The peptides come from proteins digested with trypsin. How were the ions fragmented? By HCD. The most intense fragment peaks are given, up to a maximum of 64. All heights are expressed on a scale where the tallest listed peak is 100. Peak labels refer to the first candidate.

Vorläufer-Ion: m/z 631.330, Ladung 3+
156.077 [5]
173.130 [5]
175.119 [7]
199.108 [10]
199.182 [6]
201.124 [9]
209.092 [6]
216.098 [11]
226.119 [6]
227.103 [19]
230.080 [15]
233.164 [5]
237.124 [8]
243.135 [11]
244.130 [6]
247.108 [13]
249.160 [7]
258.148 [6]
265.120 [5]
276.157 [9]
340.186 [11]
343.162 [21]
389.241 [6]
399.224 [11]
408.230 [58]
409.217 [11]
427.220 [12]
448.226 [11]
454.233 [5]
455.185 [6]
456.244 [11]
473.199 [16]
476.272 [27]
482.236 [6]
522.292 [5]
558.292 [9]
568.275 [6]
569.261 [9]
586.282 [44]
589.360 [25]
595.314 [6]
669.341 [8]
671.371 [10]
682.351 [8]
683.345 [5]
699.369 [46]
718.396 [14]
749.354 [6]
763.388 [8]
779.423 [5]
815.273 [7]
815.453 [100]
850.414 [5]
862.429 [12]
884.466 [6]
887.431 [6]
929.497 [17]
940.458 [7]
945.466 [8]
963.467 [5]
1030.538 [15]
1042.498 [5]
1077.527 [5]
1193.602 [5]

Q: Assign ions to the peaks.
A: int IS-CO = 173.13 | int IS = 201.12 | int TN = 216.10 | b(2)-H2O = 226.12 | b(2)-NH3 = 227.10 | int YT-CO = 237.12 | int EI = 243.14 | b(2) = 244.13 | int YT-H2O = 247.11 | y(2)-H2O = 258.15 | int YT = 265.12 | y(2) = 276.16 | int PEI = 340.19 | int NDI = 343.16 | y(3) = 389.24 | y(7)-H2O++ = 399.22 | y(7)++ = 408.23 | int PEIS = 427.22 | int NPEI = 454.23 | b(4)-H2O = 455.19 | y(8)-H2O++ = 456.24 | b(4) = 473.20 | y(4) = 476.27 | b(8)++ = 482.24 | a(5) = 558.29 | b(5)-H2O = 568.28 | b(5)-NH3 = 569.26 | b(5) = 586.28 | y(5) = 589.36 | a(6) = 671.37 | b(6)-NH3 = 682.35 | b(6) = 699.37 | y(6) = 718.40 | y(7) = 815.45 | b(7) = 862.43 | y(8) = 929.50 | b(8)-H2O = 945.47 | b(8) = 963.47 | y(9) = 1030.54 | b(9) = 1077.53 | y(10) = 1193.60

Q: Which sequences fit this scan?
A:
- DKNDIIYTNPEISLEK (0.99)

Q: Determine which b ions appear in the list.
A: b2, b4, b5, b6, b7, b8 and b9.

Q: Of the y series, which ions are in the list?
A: y2, y3, y4, y5, y6, y7, y8, y9 and y10.